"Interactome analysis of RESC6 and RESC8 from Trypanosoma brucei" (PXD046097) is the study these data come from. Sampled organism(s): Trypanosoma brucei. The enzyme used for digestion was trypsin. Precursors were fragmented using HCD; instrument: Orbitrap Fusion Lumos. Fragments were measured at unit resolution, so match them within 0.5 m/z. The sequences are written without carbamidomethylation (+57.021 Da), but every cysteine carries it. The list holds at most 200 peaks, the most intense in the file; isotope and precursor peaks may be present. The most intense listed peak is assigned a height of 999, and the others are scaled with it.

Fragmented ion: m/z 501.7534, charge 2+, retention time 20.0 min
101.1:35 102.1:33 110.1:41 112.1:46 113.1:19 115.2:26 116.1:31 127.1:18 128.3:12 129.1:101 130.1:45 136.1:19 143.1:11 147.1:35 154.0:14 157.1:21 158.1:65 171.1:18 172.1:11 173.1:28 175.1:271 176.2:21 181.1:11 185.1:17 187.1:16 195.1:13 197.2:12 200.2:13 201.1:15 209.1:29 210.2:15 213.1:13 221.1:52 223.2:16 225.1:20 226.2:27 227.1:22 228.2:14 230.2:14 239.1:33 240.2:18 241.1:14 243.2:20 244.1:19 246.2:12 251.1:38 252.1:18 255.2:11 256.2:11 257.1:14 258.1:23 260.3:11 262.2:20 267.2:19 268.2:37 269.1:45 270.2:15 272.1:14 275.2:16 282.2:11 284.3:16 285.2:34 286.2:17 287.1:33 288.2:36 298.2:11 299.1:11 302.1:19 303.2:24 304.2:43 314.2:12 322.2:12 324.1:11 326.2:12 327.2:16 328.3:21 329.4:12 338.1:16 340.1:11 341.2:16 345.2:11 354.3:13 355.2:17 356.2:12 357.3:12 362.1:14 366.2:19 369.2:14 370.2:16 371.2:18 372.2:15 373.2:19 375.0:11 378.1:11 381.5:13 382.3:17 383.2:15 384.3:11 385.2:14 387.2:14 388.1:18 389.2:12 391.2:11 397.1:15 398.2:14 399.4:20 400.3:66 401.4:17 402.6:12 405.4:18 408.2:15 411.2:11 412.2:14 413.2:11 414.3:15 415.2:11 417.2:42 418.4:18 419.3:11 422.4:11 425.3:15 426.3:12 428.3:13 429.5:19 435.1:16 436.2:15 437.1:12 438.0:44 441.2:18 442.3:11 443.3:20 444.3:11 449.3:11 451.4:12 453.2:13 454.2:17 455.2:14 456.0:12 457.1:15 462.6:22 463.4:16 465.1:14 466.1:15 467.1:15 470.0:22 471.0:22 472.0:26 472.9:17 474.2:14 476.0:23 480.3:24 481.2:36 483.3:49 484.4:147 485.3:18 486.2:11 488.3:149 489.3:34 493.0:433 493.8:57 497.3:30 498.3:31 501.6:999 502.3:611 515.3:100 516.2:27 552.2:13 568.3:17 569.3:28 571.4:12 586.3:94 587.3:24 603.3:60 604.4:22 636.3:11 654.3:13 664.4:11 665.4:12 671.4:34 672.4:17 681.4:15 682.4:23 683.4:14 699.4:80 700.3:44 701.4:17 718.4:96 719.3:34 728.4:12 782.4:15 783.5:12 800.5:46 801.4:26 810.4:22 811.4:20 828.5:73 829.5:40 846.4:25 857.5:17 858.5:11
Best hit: QRDDALER
Est. probability: 99%
Formula: C39H67N15O16
Precursor mass error: +3.2 ppm
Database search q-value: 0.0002
From protein: Kinesin-like protein (Tb08.26A17.630, Q57XC6)
Precursor neutral mass: 1001.492 Da
Residues the ladder does not order: none
Annotated peaks: a1 (101.1); y1-17 (158.1); y1 (175.1); b2-18 (267.2); b2-17 (268.2); b2 (285.2); y2 (304.2); b3-18 (382.3); y3 (417.2); y7^2 (438.0); y4 (488.3); y4 M+1 (489.3); precursor-18^2 (493.0); b4 (515.3); b4 M+1 (516.2); b5 (586.3); b5 M+1 (587.3); y5 (603.3); y5 M+1 (604.4); b6 (699.4); y6 (718.4); y6 M+1 (719.3); b7 (828.5); b7 M+1 (829.5)